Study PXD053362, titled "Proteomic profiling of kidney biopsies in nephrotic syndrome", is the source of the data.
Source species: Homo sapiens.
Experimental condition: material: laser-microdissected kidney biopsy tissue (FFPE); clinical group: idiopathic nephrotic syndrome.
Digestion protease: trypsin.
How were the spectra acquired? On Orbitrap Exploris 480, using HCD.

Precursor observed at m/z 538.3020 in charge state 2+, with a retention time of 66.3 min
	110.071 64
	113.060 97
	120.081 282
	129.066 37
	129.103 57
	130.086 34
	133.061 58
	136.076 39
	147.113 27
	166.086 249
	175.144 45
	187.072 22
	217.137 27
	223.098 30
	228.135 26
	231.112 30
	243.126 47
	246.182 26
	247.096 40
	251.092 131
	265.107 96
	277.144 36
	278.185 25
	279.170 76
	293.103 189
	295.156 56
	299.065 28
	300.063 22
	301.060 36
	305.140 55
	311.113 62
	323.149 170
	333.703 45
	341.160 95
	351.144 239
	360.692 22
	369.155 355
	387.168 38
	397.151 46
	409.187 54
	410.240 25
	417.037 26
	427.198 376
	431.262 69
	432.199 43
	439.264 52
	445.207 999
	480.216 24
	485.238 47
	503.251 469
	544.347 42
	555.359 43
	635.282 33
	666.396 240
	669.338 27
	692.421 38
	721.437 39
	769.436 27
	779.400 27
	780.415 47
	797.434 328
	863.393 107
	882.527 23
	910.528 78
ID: KPVNVQMLF (confidence 95%)
Mods: none | Elemental formula: C50H82N12O12S | Calculated mass: 1074.5896 Da | Error: -0.1 ppm | Bond coverage: 4 of 8 | Observed mass: 1074.589 Da | Termini: one end was not made by the enzyme | Order not fixed by the main ion series: K1-N4, V5-Q6
Identified fragments: y1 +F at 166.086; y2 +L at 279.170; b4 at 439.264; b6 +VQ at 666.396; b6 2+ at 333.703; b7 +M at 797.434; b8 +L at 910.528; b7-NH3 at 780.415; a7 at 769.436; a8 at 882.527; PVNV internal at 410.240; PVNVQM internal at 669.338; imm(F) at 120.081